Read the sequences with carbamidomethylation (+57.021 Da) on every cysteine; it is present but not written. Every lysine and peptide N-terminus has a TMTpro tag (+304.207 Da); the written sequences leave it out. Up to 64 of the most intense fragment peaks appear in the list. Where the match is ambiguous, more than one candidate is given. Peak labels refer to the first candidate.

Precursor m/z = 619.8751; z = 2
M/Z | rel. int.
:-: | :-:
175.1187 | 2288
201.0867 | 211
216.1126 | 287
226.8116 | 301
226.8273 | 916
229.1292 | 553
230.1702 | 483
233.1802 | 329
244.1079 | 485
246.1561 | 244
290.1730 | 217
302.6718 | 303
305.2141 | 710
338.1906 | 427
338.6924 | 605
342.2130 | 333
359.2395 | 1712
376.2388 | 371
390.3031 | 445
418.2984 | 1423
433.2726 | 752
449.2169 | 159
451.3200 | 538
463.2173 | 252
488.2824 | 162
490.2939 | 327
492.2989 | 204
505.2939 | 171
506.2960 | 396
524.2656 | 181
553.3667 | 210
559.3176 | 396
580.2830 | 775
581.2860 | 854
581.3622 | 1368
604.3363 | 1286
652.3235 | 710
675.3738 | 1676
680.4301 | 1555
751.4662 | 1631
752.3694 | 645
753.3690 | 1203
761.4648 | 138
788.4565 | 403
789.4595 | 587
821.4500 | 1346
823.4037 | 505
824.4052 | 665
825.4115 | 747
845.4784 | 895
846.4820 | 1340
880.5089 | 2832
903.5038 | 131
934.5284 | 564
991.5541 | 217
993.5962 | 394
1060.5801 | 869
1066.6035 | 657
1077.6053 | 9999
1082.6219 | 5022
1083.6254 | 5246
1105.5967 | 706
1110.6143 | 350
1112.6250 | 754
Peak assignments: 880.5089 is b5; 175.1187 is y1; 359.2395 is y3; 751.4662 is b4; 680.4301 is b3; 418.2984 is b1; 581.3622 is b2; 821.4500 is y7; 305.2141 is whole tag; 229.1292 is y2-NH3; 390.3031 is a1; 559.3176 is y5; 993.5962 is b6; 342.2130 is y3-NH3; 463.2173 is internal-YVAE; 246.1561 is y2; 553.3667 is a2; 488.2824 is y4
Best match: LYVAEIAR
Confidence: 99%
PTMs: only the fixed ones; Elemental formula: C51[13C]7H96N12[15N]2O15; Backbone bonds with an ion: 7 of 7; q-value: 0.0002; Source protein: L-sorbosone dehydrogenase (sndH, Q6MP75)
Likely also present: QGNALGWATAGGSGFR, 3+, precursor 618.66. Ions: 490.2939 is b2; 580.2830 is y6; 604.3363 is b3; 675.3738 is b4; 752.3694 is y8; 788.4565 is b5; 823.4037 is y9; 845.4784 is b6

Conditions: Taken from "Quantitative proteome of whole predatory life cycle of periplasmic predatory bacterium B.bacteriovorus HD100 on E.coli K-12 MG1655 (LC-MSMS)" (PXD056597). In terms of species, the sample is from Bdellovibrio bacteriovorus HD100. Digested with trypsin. Tandem mass spectra were obtained on Orbitrap Fusion Lumos.